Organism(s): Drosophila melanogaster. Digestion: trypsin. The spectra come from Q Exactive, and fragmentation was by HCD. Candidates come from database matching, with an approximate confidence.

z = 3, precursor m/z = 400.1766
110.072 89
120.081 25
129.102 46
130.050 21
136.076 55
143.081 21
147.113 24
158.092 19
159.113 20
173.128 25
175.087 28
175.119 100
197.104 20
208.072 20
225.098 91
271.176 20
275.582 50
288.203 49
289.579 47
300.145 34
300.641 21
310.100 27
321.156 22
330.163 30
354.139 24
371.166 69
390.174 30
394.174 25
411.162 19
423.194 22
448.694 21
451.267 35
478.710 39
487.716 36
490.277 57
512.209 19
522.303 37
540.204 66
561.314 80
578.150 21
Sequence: SHEGEVAYIR with a calcium ion in place of two protons (+37.947 Da); the site is not settled 90%
Neutral mass: 1197.508 Da
Fragment matches: 110.072 -> H immonium | 136.076 -> Y immonium | 158.092 -> y1-NH3 | 175.119 -> y1 | 197.104 -> a2 | 225.098 -> b2 | 271.176 -> y2-NH3 | 288.203 -> y2 | 289.579 -> b5^2+ | 354.139 -> b3 | 371.166 -> y9^3+ | 394.174 -> precursor-H2O^3+ | 411.162 -> b4 | 423.194 -> y7^2+ | 451.267 -> y3 | 478.710 -> y8-H2O^2+ | 487.716 -> y8^2+ | 522.303 -> y4 | 578.150 -> b5